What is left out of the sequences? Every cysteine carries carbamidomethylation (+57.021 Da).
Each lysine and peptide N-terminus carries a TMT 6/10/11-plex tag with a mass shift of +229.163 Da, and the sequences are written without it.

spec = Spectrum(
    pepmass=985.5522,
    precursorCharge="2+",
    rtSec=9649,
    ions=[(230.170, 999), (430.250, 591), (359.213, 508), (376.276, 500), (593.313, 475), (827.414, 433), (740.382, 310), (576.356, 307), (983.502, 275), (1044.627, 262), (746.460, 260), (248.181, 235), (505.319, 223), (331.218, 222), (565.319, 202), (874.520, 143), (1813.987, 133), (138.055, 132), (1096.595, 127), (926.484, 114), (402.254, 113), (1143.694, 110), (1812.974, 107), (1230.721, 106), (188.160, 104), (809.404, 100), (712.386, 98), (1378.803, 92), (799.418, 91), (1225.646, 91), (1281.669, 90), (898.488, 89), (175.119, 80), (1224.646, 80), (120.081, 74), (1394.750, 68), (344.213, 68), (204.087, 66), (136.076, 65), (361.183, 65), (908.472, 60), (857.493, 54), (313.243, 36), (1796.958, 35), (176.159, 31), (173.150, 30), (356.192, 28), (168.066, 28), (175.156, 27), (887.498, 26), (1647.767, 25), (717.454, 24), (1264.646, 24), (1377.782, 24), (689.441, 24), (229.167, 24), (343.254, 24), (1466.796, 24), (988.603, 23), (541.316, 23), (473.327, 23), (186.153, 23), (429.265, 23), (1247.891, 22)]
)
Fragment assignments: 376.276 y1 +K, 505.319 y2 +E, 576.356 y3 +A, 689.441 y4 +I, 746.460 y5 +G, 874.520 y6 +Q, 1044.627 y8 +GL, 1143.694 y9 +V, 1230.721 y10 +S, 1377.782 y11 +F, 359.213 b1 +E, 430.250 b2 +A, 593.313 b3 +Y, 740.382 b4 +F, 827.414 b5 +S, 926.484 b6 +V, 983.502 b7 +G, 1096.595 b8 +L, 1224.646 b9 +Q, 1281.669 b10 +G, 1394.750 b11 +I, 857.493 y6-NH3, 809.404 b5-H2O, 908.472 b6-H2O, 1264.646 b10-NH3, 331.218 a1, 402.254 a2, 565.319 a3, 712.386 a4, 799.418 a5, 898.488 a6, 356.192 internal GLQG, 120.081 imm(F), 136.076 imm(Y), 230.170 tag ion, 1225.646 b9 isotope
Best match: EAYFSVGLQGIAEK
Confidence: 99%
Precursor error: -1.4 ppm
Share of listed intensity explained: 83%
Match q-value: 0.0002
Protein: Presequence protease, mitochondrial (PITRM1, Q5JRX3)
Protein positions: 386-399
Observed mass: 1969.090 Da
Order not shown by the fragments: none

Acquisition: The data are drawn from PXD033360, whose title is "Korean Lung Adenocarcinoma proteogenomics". Sample species: Homo sapiens. Peptides were generated by digestion with trypsin. Run on Q Exactive, fragmented with HCD.